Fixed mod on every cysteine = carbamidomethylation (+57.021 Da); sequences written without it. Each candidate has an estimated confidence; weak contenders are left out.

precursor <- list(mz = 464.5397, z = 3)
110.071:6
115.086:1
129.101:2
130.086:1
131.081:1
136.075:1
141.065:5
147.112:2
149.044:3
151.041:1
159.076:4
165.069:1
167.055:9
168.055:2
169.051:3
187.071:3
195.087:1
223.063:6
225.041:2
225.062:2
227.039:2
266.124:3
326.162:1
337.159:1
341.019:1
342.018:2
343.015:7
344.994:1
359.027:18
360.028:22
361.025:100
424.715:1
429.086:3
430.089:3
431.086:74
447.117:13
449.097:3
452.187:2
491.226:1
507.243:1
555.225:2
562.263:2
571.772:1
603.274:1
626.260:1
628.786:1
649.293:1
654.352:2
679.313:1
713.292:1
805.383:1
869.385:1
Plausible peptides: not identified

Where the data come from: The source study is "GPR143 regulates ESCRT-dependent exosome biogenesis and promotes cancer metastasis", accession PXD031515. Sample origin: Homo sapiens. Spectrometer: Q Exactive.